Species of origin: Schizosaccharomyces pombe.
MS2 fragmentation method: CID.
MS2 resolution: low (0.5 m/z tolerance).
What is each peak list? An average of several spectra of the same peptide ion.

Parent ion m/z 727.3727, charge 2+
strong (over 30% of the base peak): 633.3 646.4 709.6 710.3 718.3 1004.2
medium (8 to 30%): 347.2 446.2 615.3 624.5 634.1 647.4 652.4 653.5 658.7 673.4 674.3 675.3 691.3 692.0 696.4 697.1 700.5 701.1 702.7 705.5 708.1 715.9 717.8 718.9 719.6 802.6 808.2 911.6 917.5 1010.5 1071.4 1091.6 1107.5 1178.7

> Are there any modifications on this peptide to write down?
No, nothing to report.

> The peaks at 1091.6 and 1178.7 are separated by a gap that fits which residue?
The gap comes to 87.1. The residue that fits is serine (S), residue mass 87.0.

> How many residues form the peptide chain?
15 residues.

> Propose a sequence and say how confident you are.
TSSSSSDGVSLVSLK
Confidence in the match: 0.99
Other contenders: n/a

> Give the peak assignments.
646.4,y6
718.3,precursor-H2O++
633.3,y13++
1004.2,y10
347.2,y3
802.6,y8
652.4,b7
808.2,b9
1091.6,y11
1107.5,b12
691.3,b8-H2O
917.5,y9
446.2,y4
1178.7,y12
647.4,y6 isotope

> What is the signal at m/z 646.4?
m/z: 646.4 | Ion: y6 | Description: the last 6 residues (SLVSLK), charge 1+